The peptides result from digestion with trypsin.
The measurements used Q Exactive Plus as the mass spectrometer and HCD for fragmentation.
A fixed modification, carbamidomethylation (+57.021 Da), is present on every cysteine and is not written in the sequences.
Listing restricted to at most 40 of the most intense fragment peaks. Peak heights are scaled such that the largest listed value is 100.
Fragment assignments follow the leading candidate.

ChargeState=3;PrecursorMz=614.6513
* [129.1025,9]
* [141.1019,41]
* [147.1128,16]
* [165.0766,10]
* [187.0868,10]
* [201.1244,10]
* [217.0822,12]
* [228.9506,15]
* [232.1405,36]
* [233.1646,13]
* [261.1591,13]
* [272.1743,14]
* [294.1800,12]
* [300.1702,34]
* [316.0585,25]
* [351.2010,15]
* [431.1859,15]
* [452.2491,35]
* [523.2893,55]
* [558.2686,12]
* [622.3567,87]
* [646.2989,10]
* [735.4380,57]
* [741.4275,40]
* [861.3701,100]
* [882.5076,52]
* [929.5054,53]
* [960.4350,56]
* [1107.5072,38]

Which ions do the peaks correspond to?
147.1128: y1 +K | 294.1800: y2 +F | 351.2010: y3 +G | 452.2491: y4 +T | 523.2893: y5 +A | 622.3567: y6 +V | 735.4380: y7 +L | 882.5076: y8 +F | 558.2686: b5 | 861.3701: b8 +SSE | 431.1859: b8^2+ | 960.4350: b9 +V | 1107.5072: b10 +F | 129.1025: y1-H2O | 217.0822: internal-SE | 233.1646: internal-FL-CO | 261.1591: internal-FL

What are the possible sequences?
ASRQDSSEVFLVATGFK 0.99

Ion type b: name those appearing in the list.
b5, b8, b9 and b10.